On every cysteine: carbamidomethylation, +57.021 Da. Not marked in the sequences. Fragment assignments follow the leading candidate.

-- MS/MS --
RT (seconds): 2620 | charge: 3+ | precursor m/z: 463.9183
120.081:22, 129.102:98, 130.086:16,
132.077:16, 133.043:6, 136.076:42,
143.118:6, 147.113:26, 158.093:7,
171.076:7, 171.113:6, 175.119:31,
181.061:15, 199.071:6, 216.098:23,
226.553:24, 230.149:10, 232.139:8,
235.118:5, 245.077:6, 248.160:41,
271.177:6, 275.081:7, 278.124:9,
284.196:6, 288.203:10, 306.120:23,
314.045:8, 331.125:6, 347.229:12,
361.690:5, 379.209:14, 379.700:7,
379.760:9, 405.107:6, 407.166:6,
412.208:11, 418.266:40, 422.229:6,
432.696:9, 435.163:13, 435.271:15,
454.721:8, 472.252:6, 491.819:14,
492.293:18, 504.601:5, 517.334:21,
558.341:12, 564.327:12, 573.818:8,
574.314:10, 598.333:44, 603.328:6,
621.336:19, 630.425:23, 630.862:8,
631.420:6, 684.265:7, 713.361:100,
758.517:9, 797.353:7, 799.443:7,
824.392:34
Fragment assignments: y1+ at 147.113, y2+ at 248.160, y3+ at 347.229, y4+ at 418.266, y5+ at 517.334, y6+ at 630.425, y7+ at 758.517, y7++ at 379.760, y10++ at 558.341, b2+ at 275.081, y1-H2O+ at 129.102, y1-NH3+ at 130.086, y2-H2O+ at 230.149, y9-H2O++ at 491.819, int. LVA at 284.196, int. CDE at 405.107, immonium C(cam) at 133.043
Likeliest peptide: NCDEIKLVAVTK (confidence 99%)
Elemental formula: C59H104N16O20S; Mass error: -0.2 ppm; Share of listed intensity explained: 34%; Protein: Pyridoxal phosphate homeostasis protein (Ferpe_0394, H9UAJ1); Protein positions: 28-39; Species: Fervidobacterium pennivorans
Likely interfering peptide: SQDYFIR [z=2] - y1+ at 175.119, b2+ at 216.098, y2+ at 288.203, b3+ at 331.125, y3+ at 435.271, y4+ at 598.333, y5+ at 713.361

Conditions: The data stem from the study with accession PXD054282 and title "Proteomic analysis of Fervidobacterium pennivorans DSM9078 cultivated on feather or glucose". Source organism: Fervidobacterium pennivorans DSM 9078. Digestion protease: trypsin. The mass spectrometer was Orbitrap Exploris 480.